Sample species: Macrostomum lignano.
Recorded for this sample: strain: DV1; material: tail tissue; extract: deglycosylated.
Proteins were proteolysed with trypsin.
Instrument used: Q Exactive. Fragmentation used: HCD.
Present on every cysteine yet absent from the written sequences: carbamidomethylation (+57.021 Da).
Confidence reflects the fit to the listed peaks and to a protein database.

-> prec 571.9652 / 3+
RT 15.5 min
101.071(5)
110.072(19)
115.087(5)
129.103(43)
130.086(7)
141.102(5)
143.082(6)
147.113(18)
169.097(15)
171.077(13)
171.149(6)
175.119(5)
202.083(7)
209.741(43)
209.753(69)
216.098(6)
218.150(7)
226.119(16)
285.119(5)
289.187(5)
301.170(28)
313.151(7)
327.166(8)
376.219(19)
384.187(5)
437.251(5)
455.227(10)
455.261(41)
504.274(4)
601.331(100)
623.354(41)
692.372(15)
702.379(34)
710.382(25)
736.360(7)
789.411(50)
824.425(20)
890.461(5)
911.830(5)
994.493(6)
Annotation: 147.113 is y1 | 218.150 is y2 | 289.187 is y3 | 376.219 is y4 | 504.274 is y5 | 601.331 is y6 | 301.170 is y6++ | 702.379 is y7 | 789.411 is y8 | 890.461 is y9 | 455.261 is b5 | 623.354 is b7 | 710.382 is b8 | 824.425 is b9 | 129.103 is y1-H2O | 130.086 is y1-NH3 | 736.360 is y16-NH3++ | 437.251 is b5-H2O | 692.372 is b8-H2O | 994.493 is b11-H2O | 115.087 is AA-CO internal | 141.102 is PA-CO internal | 143.082 is AA internal | 169.097 is PA internal | 202.083 is SN internal | 216.098 is NT internal | 226.119 is PQ internal | 313.151 is PQS internal | 327.166 is TPQ internal | 384.187 is PQSA internal | 455.227 is PQSAA internal | 101.071 is Q immonium
Leading candidate: KPAASPASNTSTPQSAAK - firm
Intensity explained: 78%
Cleavages seen: 12 of 17
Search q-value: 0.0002
Measured neutral mass: 1712.874 Da
Order not fixed by the main ion series: K1-S5, P6-A7